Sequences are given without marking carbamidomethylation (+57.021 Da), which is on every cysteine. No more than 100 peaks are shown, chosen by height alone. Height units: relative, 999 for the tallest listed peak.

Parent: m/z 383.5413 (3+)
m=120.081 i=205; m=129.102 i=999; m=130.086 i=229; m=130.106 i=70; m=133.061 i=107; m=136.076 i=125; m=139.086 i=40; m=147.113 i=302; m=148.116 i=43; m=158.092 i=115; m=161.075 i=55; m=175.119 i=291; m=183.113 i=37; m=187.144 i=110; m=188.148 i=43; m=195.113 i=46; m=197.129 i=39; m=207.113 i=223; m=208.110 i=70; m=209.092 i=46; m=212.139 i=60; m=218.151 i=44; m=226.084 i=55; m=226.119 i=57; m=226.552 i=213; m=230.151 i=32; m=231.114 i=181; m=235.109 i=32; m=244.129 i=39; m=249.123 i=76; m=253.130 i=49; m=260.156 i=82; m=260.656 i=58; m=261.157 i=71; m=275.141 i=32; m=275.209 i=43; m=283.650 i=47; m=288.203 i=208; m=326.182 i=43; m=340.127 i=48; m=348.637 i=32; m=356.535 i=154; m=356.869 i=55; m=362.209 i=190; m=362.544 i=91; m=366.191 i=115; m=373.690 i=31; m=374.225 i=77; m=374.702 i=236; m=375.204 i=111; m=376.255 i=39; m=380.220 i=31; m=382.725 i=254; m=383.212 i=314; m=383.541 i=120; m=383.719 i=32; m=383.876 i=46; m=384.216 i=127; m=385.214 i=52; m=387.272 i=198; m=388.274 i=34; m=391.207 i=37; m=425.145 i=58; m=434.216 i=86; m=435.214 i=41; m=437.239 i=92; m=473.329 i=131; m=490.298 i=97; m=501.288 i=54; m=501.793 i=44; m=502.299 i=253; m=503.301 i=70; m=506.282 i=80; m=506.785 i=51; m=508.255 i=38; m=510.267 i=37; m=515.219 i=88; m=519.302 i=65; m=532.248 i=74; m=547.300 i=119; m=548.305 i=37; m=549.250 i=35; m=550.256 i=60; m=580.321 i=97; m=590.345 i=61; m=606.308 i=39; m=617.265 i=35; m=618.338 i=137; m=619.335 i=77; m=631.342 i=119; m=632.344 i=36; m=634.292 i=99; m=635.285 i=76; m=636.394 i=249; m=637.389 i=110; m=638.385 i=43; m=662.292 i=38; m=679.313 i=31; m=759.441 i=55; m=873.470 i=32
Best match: M(+15.99)KNKEDVIR
Match probability: 0.99
PTMs: oxidation on M1
Calculated monoisotopic mass: 1147.6019 Da
Intensity explained: 22%
Backbone bonds with an ion: 8 of 8
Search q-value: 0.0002
Source protein: Translation initiation factor IF-1 (infA, A0A7C4RXX8)
Protein's organism: Fervidobacterium pennivorans
Measured neutral mass: 1147.602 Da
Order not shown by the fragments: none
Fragment matches: y1 = 175.12, y4 = 502.30, y2 = 288.20, y3 = 387.27, precursor-CH4SO+++ = 362.21, precursor+++ = 383.54, y5 = 631.34, y1-NH3 = 158.09, y7++ = 437.24, precursor-CH4SO+++ 13C = 362.54, y4 13C = 503.30, b2-CH4SO = 212.14, y6 = 759.44, y8++ = 501.29, precursor+++ 13C = 383.88, y8++ 13C = 501.79, b3-CH4SO = 326.18, y5 13C = 632.34, y3 13C = 388.27, y7 = 873.47, y6++ = 380.22

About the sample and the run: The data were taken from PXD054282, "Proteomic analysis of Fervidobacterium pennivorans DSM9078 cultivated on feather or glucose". Sample: Fervidobacterium pennivorans DSM 9078. Sample conditions: strain: DSM 9078; genome: CP003260. The peptides result from digestion with trypsin. Instrument | Orbitrap Exploris 480.